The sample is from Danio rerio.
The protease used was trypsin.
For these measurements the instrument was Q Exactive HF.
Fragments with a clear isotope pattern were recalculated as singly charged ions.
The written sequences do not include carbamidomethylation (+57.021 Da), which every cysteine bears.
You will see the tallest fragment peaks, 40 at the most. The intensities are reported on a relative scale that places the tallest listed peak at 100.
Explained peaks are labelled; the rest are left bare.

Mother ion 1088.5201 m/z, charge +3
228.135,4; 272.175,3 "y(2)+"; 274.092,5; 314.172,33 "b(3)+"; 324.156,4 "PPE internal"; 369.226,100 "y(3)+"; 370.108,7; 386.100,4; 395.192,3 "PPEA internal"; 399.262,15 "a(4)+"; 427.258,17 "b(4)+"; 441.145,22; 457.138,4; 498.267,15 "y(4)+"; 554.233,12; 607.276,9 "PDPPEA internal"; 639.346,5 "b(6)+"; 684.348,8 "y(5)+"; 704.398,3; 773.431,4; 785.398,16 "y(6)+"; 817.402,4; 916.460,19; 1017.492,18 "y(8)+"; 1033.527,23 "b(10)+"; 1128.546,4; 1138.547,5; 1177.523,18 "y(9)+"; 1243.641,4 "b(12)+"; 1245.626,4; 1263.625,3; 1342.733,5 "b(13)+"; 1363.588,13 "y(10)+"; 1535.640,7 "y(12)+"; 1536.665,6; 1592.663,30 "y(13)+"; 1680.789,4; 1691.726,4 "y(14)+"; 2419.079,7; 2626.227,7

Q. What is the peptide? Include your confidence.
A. VVDIPDPPEAPLVTEVGGDWCTMTWEPPR
Posterior probability: 0.99

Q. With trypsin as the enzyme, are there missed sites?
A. It has none.

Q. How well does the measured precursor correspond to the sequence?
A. Calculated m/z 1088.5178 implies an error of +2.1 ppm.

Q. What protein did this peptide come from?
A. Myosin-binding protein C, slow-type isoform X1 (mybpc1, A0AC58J6F6), residues 753 to 781.